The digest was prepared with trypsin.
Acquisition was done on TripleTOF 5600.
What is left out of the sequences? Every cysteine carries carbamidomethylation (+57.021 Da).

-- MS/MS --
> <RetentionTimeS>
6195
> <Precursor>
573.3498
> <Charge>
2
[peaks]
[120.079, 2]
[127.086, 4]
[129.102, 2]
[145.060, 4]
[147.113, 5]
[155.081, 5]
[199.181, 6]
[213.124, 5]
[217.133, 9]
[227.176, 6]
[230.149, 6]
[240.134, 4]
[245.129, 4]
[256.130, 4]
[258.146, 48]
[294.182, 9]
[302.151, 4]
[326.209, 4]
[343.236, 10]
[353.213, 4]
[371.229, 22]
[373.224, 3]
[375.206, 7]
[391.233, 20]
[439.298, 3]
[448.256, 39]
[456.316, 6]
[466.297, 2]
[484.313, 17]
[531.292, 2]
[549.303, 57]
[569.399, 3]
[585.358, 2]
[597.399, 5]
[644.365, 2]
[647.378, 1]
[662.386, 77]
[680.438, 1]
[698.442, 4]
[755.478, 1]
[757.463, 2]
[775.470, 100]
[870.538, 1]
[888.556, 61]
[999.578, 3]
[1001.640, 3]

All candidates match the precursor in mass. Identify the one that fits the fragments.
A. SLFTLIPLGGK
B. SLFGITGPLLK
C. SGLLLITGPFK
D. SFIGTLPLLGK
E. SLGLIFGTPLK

C, that is, SGLLLITGPFK. Matched b and y ions stand at 2 for A, 2 for B, 16 for C, 2 for D and 8 for E.

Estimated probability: 99%
Annotation:
147.113  y1+
294.182  y2+
391.233  y3+
448.256  y4+
549.303  y5+
662.386  y6+
775.470  y7+
888.556  y8+
1001.640  y9+
145.060  b2+
258.146  b3+
371.229  b4+
484.313  b5+
597.399  b6+
698.442  b7+
999.578  b10+
129.102  y1-H2O+
373.224  y3-H2O+
531.292  y5-H2O+
757.463  y7-H2O+
870.538  y8-H2O+
240.134  b3-H2O+
466.297  b5-H2O+
680.438  b7-H2O+
230.149  a3+
343.236  a4+
456.316  a5+
569.399  a6+
127.086  internal GP-CO
155.081  internal GP
199.181  internal LL-CO
217.133  internal PF-CO
227.176  internal LL
245.129  internal PF
256.130  internal TGP
302.151  internal GPF
120.079  imm(F)